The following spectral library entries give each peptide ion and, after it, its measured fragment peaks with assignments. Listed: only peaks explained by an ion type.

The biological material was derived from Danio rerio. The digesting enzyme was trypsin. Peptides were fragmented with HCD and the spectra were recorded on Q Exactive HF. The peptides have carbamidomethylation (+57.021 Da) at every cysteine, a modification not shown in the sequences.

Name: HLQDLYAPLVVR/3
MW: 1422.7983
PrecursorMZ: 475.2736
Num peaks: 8
175.119 23 y1
292.200 71 y5²⁺
373.255 23 y3
486.342 21 y4
494.237 23 b4
583.391 100 y5
607.315 62 b5
654.427 21 y6
Match confidence: 99%

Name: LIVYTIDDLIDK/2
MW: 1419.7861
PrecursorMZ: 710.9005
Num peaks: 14
147.113 12 y1
187.145 13 internal TI-CO
199.181 99 a2
215.139 12 internal TI
227.176 100 b2
235.145 28 internal VY-CO
263.137 11 internal VY
326.245 13 b3
488.305 16 y4
718.362 21 y6
831.447 20 y7
932.495 52 y8
1095.555 81 y9
1194.632 66 y10
Match confidence: 99%

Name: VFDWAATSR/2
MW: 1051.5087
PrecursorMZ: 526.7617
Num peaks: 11
159.092 20 imm(W)
175.119 15 y1
219.149 61 a2
247.144 24 b2
302.112 11 internal DW
362.169 21 b3
434.235 31 y4
505.271 46 y5
788.371 14 y7-H2O
806.375 100 y7
953.442 18 y8
Match confidence: 99%